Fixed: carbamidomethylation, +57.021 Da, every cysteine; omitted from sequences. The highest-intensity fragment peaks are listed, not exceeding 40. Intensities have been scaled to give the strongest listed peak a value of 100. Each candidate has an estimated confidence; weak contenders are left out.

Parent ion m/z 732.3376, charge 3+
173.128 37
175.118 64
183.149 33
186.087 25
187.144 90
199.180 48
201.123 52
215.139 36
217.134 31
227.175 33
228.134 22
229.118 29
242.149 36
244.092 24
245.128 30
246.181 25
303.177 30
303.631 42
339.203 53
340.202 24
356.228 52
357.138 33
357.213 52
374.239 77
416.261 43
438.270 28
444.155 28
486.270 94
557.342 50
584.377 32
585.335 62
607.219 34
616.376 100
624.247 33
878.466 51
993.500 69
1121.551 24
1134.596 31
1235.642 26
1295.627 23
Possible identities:
- QGM[Oxidation]QYYLSSQDFDSLLQR: 99%
Modified residues: oxidation on M3; Theoretical neutral mass: 2194.0001 Da; Intensity explained: 31%; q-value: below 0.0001; Protein match: Mitochondrial ubiquitin ligase activator of NFKB 1 (MUL1, Q969V5); Taxon: Homo sapiens; Order not shown by the fragments: Q1-G2, M3-Y5, Y6-L7, F12-D13, S14-L15
Identified fragments: 175.118 = y(1) | 303.177 = y(2) | 416.261 = y(3) | 616.376 = y(5) | 878.466 = y(7) | 993.500 = y(8) | 1121.551 = y(9) | 1295.627 = y(11) | 186.087 = b(2) | 624.247 = b(5) | 444.155 = b(4)-NH3 | 607.219 = b(5)-NH3

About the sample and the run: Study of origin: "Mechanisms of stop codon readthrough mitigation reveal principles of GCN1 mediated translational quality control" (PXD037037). The study covers Caenorhabditis elegans and Homo sapiens. Digested with trypsin. Note that the data were acquired on Q Exactive HF with HCD fragmentation.